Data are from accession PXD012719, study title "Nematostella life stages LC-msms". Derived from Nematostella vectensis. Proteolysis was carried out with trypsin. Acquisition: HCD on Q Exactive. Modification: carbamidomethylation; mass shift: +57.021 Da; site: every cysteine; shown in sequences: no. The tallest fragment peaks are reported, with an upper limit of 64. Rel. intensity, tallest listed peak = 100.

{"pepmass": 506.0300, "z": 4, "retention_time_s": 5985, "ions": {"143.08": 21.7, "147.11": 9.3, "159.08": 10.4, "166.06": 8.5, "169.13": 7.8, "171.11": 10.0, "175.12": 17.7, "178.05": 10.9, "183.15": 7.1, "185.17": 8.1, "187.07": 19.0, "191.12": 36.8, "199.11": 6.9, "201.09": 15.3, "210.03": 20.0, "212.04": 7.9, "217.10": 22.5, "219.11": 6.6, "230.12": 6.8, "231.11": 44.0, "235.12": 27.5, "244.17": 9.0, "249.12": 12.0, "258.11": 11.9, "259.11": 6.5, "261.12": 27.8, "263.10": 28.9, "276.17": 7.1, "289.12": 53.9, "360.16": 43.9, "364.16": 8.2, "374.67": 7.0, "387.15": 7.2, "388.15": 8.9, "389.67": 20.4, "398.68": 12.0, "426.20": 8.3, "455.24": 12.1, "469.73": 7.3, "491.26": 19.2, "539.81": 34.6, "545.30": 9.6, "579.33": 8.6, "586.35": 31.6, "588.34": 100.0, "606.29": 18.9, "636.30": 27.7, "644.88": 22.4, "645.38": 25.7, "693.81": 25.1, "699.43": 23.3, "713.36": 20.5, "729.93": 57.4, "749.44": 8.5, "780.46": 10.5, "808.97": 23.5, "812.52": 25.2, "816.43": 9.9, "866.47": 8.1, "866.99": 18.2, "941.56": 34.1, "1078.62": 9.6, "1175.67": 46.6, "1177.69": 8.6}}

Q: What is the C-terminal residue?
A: Lysine, symbol K.

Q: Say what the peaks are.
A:
m/z 143.08: b2
m/z 147.11: y1
m/z 244.17: y2
m/z 364.16: internal PHE
m/z 539.81: y8++
m/z 579.33: y9-H2O++
m/z 586.35: y4
m/z 588.34: y9++
m/z 644.88: y10++
m/z 645.38: y10++ isotope
m/z 699.43: y5
m/z 729.93: y12++
m/z 780.46: y13++
m/z 808.97: y14++
m/z 812.52: y6
m/z 941.56: y7
m/z 1078.62: y8
m/z 1175.67: y9

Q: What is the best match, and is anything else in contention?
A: AAFDGTGLLPHEILWRPK, probability 0.99

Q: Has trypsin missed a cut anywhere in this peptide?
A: None present.

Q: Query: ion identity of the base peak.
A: At m/z 588.34 the ion is y9++, which denotes the last 9 residues (PHEILWRPK), charge 2+.